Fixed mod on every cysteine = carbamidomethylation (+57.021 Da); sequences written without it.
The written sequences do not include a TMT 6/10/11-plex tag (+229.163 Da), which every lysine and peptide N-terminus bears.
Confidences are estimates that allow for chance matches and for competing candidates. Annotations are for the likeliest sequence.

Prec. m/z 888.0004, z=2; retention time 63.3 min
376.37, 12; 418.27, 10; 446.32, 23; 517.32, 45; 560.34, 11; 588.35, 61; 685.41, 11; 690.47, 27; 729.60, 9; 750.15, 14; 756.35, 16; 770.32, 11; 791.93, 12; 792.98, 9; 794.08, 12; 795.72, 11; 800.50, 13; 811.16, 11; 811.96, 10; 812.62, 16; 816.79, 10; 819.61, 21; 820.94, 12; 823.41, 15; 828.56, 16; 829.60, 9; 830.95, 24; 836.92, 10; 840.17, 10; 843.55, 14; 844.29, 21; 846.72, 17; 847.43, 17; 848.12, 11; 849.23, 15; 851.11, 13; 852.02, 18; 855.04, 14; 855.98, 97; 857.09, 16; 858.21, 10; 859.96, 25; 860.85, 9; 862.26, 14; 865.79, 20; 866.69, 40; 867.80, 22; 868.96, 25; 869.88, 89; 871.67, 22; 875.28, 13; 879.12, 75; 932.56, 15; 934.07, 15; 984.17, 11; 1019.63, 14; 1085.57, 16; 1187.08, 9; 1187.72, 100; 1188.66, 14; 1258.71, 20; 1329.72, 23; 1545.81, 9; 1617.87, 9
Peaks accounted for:
- y(1), 376.37
- a(2), 418.27
- b(2), 446.32
- b(3), 517.32
- a(4), 560.34
- b(4), 588.35
- b(5), 685.41
- y(5), 690.47
- b(6), 756.35
- y(6), 819.61
- b(7), 843.55
- precursor-H2O++, 879.12
- y(7), 932.56
- y(8), 1019.63
- b(9), 1085.57
- y(10), 1187.72
- y(10) 13C, 1188.66
- y(11), 1258.71
- y(12), 1329.72
Ranking:
* SEAAPASLEGGSLK | firm, 99%
Mods: only the fixed ones | Molecular formula: C71[13C]8H133N17[15N]2O26 | Theoretical neutral mass: 1773.9878 Da | Intensity explained: 39% | Bond coverage: 9 of 13 | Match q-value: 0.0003 | Protein: Protein phosphatase Slingshot homolog 1 (SSH1, Q8WYL5) | Residues: 883-896 | Species: Homo sapiens | Observed mass: 1773.986 Da

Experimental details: Sample: Homo sapiens. Experimental condition: fraction: 18. Proteolysis: trypsin. These are CID spectra acquired on Orbitrap Fusion Lumos. Fragment masses are of low resolution, good to about 0.5 m/z.